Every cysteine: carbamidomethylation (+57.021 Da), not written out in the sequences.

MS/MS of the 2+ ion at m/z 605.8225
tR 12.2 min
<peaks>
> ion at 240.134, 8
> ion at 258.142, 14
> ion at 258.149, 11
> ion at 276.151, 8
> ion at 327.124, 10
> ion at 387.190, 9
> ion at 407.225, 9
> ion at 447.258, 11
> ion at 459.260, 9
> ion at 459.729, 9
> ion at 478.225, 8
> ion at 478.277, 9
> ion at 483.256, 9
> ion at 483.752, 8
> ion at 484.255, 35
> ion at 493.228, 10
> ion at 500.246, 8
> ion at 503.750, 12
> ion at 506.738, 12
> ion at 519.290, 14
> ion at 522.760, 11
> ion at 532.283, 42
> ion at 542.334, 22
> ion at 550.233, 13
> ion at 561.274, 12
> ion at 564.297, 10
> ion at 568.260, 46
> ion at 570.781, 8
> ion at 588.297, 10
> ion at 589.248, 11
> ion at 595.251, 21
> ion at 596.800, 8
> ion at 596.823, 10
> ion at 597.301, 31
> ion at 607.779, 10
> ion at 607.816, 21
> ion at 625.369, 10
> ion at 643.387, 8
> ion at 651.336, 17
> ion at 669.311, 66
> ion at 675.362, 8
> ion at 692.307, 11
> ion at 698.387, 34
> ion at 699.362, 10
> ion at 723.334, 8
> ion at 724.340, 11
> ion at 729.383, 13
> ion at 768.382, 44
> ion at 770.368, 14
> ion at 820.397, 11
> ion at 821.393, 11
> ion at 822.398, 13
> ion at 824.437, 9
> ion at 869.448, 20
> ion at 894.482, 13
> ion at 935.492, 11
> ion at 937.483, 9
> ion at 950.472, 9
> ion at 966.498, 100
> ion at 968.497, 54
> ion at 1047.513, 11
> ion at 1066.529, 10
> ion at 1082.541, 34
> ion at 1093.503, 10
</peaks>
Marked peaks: {"276.151": "y2", "568.260": "y4", "669.311": "y5", "768.382": "y6", "968.497": "y8", "1082.541": "y9", "542.334": "b5", "643.387": "b6", "935.492": "b8", "258.142": "y2-18", "387.190": "y3-18", "950.472": "y8-18", "625.369": "b6-18", "459.729": "b8-17(2+)", "1047.513": "b9-17", "596.823": "precursor-18(2+)", "597.301": "precursor-17(2+)", "493.228": "int(VTYE)"}
Sequence: KNSLVTYEEK (confident)
Mods: none; Chemical formula: C53H87N13O19; Error: +5.2 ppm; Residues the ladder does not order: S3-L4, Y7-E8, E9-K10

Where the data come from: The sample analysed here came from Adineta vaga. The sample: material: whole animal soluble protein extract. The protease used was trypsin. MS used: timsTOF Pro.